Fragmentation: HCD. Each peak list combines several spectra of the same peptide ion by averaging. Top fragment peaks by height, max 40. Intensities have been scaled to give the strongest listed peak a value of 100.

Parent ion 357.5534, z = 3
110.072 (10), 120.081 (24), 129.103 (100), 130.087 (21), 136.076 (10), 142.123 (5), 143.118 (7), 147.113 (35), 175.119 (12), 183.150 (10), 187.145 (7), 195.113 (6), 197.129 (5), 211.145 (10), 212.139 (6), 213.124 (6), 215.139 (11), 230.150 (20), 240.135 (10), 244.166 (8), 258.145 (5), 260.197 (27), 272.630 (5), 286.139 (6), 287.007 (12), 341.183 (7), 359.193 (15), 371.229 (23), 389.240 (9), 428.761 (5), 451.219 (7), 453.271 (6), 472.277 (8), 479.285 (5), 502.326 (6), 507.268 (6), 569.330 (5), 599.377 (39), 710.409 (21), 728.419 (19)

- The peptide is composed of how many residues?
  9 residues in total.

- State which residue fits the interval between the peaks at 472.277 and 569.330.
  The difference is 97.053, which corresponds to proline (P), residue mass 97.053.

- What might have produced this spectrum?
    LTKEPLEIK - 99%

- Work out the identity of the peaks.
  [(129.103, "y1-H2O"), (130.087, "y1-NH3"), (147.113, "y1"), (183.150, "int(PL-CO)"), (187.145, "a2"), (197.129, "b2-H2O"), (211.145, "int(PL)"), (212.139, "int(TK-H2O)"), (215.139, "b2"), (230.150, "int(TK)"), (240.135, "int(KE-H2O)"), (258.145, "int(KE)"), (260.197, "y2"), (341.183, "int(TKE-H2O)"), (359.193, "int(TKE)"), (371.229, "y3-H2O"), (389.240, "y3"), (428.761, "y7++"), (453.271, "int(PLEI)"), (472.277, "b4"), (479.285, "y8++"), (502.326, "y4"), (569.330, "b5"), (599.377, "y5"), (710.409, "y6-H2O"), (728.419, "y6")]

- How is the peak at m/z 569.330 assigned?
  Identity of m/z 569.330: b5 - the first 5 residues (LTKEP), charge 1+.

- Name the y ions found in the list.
  y1, y2, y3, y4, y5, y6, y7 and y8.

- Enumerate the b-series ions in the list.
  b2, b4 and b5.